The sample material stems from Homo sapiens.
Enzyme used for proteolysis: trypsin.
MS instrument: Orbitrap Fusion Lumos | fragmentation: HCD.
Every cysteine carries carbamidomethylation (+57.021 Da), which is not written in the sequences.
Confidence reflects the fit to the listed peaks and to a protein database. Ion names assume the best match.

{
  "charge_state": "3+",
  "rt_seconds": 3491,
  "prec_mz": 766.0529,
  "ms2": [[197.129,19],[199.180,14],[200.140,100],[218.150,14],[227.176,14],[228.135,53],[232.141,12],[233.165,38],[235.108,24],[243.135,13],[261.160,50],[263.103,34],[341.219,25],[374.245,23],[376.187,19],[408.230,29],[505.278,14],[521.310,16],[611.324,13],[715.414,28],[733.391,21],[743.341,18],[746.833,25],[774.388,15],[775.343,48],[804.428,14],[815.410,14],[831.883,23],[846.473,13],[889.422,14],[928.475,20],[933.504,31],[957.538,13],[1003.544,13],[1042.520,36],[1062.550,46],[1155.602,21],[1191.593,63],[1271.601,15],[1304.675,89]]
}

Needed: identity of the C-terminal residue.
It is arginine (R).

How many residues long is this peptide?
20 residues in total.

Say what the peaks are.
b2 261.160
y14(2+) 775.343
a2 233.165
b3 408.230
y13(2+) 746.833
int LFL 374.245
y15(2+) 831.883
y14-CH4SO(2+) 743.341
b4 521.310
y6 774.388
y7 889.422
y5 611.324
y2 232.141

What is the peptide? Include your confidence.
1) FLFLLLGPSSANM[Oxidation]DYHEIGR - 99%

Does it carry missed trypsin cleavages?
Count: 0.

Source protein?
Anion exchange protein 2 (SLC4A2, P04920), residues 555 to 574.

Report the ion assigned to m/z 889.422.
The ion at m/z 889.422 is y7, corresponding to the last 7 residues (DYHEIGR), charge 1+.

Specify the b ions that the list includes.
b2, b3 and b4.